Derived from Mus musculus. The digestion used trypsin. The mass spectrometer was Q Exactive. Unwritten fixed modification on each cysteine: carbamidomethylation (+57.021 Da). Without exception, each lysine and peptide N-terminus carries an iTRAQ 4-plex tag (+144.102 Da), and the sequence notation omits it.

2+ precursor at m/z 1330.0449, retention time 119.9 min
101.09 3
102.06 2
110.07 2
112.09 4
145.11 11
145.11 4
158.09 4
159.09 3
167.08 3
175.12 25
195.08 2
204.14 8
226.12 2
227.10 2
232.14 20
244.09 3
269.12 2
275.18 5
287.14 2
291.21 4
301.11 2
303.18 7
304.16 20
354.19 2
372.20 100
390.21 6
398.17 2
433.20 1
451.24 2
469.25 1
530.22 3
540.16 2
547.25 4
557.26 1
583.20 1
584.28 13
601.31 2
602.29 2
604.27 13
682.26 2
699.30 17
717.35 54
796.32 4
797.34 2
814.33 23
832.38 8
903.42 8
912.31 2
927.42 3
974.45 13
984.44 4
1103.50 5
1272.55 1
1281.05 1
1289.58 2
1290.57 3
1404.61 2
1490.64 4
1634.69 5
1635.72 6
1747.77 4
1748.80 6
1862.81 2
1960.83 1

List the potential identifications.
* SAS[+79.9663]PDDDLGSSNWEAADLGNEER [0.99]

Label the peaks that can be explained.
imm. E at 102.06, imm. R-NH3 at 112.09, tag ion at 145.11, y1-NH3 at 158.09, imm. W at 159.09, y1 at 175.12, a1 at 204.14, b1 at 232.14, int. NE at 244.09, a2 at 275.18, y2-NH3 at 287.14, int. GNE at 301.11, b2 at 303.18, y2 at 304.16, b3-H3PO4 at 372.20, y3 at 433.20, b4-H3PO4 at 469.25, y4-NH3 at 530.22, y4 at 547.25, b5-H3PO4 at 584.28, y5 at 604.27, b5 at 682.26, b6-H3PO4 at 699.30, y6 at 717.35, b7-H3PO4 at 814.33, y7 at 832.38, y8 at 903.42, b7 at 912.31, b8-H3PO4 at 927.42, y9 at 974.45, b9-H3PO4 at 984.44, y10 at 1103.50, b12-H3PO4 at 1272.55, precursor-H3PO4++ at 1281.05, y11 at 1289.58, y13 at 1490.64, y15 at 1634.69, y16 at 1747.77, y17 at 1862.81, y18-NH3 at 1960.83